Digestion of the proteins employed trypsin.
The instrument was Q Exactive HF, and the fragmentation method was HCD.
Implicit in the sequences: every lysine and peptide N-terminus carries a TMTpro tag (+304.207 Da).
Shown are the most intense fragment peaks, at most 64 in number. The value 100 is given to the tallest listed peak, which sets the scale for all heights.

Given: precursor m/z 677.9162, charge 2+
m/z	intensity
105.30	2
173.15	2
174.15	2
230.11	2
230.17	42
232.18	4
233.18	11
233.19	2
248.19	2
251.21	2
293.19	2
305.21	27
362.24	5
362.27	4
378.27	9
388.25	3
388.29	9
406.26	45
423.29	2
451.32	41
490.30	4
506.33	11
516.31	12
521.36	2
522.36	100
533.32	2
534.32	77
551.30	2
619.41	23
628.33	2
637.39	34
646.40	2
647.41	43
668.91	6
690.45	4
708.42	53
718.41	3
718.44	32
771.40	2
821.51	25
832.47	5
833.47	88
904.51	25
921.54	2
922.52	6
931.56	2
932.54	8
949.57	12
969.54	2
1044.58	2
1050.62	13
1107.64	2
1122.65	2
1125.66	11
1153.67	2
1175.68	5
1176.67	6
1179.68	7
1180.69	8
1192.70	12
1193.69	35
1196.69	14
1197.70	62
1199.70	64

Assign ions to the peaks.
522.36 → y2
833.47 → b5
534.32 → b2
708.42 → y4
406.26 → b1
647.41 → b3
451.32 → y1
637.39 → y3
718.44 → b4
305.21 → whole tag
904.51 → b6
821.51 → y5
619.41 → a3
949.57 → y6
516.31 → b2-H2O
506.33 → a2
378.27 → a1
932.54 → y6-NH3
668.91 → parent-H2O++
690.45 → a4
931.56 → y6-H2O

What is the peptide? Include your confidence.
TQIADAK (high, 99%)

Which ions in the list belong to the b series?
b1, b2, b3, b4, b5 and b6.

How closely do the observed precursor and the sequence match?
m/z (calc) = 677.9129; error = +4.8 ppm.

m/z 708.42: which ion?
m/z 708.42: y4, the last 4 residues (ADAK), charge 1+.

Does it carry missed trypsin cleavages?
Count: 0.